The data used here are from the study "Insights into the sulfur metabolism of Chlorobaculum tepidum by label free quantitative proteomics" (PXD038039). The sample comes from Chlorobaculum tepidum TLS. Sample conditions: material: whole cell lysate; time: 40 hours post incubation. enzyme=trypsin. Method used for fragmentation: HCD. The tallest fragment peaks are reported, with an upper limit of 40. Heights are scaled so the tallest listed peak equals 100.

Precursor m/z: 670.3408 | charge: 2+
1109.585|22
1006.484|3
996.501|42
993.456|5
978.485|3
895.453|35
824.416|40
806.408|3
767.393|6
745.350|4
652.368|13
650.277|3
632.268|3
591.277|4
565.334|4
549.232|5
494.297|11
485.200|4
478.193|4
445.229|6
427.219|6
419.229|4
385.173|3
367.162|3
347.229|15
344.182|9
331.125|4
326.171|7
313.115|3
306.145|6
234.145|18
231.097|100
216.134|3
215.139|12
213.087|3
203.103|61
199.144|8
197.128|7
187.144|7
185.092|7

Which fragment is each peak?
234.145: y2, 347.229: y3, 494.297: y4, 565.334: y5, 652.368: y6, 767.393: y7, 824.416: y8, 895.453: y9, 996.501: y10, 1109.585: y11, 231.097: b2, 344.182: b3, 445.229: b4, 993.456: b10, 216.134: y2-H2O, 806.408: y8-H2O, 978.485: y10-H2O, 213.087: b2-H2O, 326.171: b3-H2O, 427.219: b4-H2O, 203.103: a2, 187.144: int. LT-CO, 197.128: int. LT-H2O, 215.139: int. LT, 306.145: int. SAF, 331.125: int. AGDS, 419.229: int. SAFL

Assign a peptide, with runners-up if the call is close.
TELTAGDSAFLSK [confident]